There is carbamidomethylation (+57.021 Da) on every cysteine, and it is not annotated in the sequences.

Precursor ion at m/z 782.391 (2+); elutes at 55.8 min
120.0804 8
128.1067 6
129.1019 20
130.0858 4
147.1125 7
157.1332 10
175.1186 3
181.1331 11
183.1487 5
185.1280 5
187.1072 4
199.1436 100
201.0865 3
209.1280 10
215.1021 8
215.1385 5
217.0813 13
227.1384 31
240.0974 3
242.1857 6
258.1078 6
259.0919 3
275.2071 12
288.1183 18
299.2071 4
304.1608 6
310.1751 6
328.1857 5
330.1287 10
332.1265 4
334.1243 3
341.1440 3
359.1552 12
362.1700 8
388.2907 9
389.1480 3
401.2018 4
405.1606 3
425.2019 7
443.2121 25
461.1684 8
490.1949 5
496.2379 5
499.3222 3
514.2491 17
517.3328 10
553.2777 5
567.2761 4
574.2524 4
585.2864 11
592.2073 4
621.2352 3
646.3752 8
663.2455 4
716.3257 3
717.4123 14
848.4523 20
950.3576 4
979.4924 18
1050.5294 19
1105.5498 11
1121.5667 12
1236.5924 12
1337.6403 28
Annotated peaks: 199.1436: a2 | 227.1384: b2 | 1337.6403: y12 | 443.2121: b4 | 129.1019: y1-H2O | 848.4523: y7 | 1050.5294: y9 | 979.4924: y8 | 288.1183: TDA internal | 514.2491: b5 | 717.4123: y6 | 217.0813: TD internal | 1236.5924: y11 | 1121.5667: y10 | 359.1552: TDAA internal | 275.2071: y2 | 585.2864: b6 | 330.1287: AEE internal | 517.3328: y4 | 209.1280: b2-H2O | 388.2907: y3 | 646.3752: y5 | 461.1684: MAEE internal | 425.2019: b4-H2O | 147.1125: y1 | 258.1078: DAA internal | 242.1857: LK internal | 310.1751: b3-H2O | 328.1857: b3 | 215.1385: IT internal | 496.2379: b5-H2O | 130.0858: y1-NH3 | 401.2018: ITDA internal | 567.2761: b6-H2O | 332.1265: MAE internal | 259.0919: EE internal | 334.1243: AMM internal | 201.0865: AE internal | 716.3257: b7 | 405.1606: AAMM internal | 389.1480: DAAM internal | 499.3222: y4-H2O
Possible identities:
1. [Acetyl]-AITDAAMMAEELKK (99%)
Modified residues: acetylation on the N-terminus
Molecular formula: C66H114N16O23S2
Intensity explained: 81%

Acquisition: The sample was obtained from Homo sapiens. Sample conditions: clinical group: histologically normal; time: adult; material: heart; extract: SDS-PAGE gel protein fractionation; method: gel fractionation, LTQ Orbitrap Elite; fraction: 05. Proteolytic enzyme: trypsin. MS2 fragmentation method: HCD.